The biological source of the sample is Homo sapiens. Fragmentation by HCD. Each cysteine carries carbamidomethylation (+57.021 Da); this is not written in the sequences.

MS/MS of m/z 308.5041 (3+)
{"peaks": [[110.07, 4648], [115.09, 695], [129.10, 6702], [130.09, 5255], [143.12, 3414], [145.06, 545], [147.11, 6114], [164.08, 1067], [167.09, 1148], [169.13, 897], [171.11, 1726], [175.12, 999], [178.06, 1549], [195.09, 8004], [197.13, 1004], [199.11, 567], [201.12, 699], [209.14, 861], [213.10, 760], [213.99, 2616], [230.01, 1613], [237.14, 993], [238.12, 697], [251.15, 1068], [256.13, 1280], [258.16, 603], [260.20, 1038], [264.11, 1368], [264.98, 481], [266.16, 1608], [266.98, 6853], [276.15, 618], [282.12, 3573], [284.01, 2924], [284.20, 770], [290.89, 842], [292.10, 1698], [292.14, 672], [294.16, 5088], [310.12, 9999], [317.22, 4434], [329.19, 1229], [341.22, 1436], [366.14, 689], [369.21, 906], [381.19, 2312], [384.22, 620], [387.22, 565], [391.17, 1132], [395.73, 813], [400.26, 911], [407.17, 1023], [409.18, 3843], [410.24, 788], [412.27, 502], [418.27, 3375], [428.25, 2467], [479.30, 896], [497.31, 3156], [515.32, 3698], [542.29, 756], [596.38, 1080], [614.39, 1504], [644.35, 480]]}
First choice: N(+0.98)GHVPTGLK, 99%
Mods: deamidation on N1 | Calculated monoisotopic mass: 922.4872 Da | Protein's organism: Homo sapiens | Neutral mass: 922.490 Da
Peak annotations: 110.07 -> H immonium | 129.10 -> y1-H2O | 130.09 -> y1-NH3 | 143.12 -> GL-CO internal | 145.06 -> a2 | 147.11 -> y1 | 167.09 -> GH-CO internal | 169.13 -> VP-CO internal | 171.11 -> GL internal | 195.09 -> GH internal | 197.13 -> VP internal | 199.11 -> PT internal | 201.12 -> y4-NH3^2+ | 209.14 -> HV-CO internal | 237.14 -> HV internal | 238.12 -> PTG-H2O internal | 256.13 -> PTG internal | 258.16 -> y5^2+ | 260.20 -> y2 | 282.12 -> a3 | 292.10 -> b3-H2O | 294.16 -> GHV internal | 310.12 -> b3 | 317.22 -> y3 | 369.21 -> PTGL internal | 381.19 -> a4 | 391.17 -> b4-H2O | 395.73 -> y8-H2O^2+ | 400.26 -> y4-H2O | 409.18 -> b4 | 418.27 -> y4 | 497.31 -> y5-H2O | 515.32 -> y5 | 596.38 -> y6-H2O | 614.39 -> y6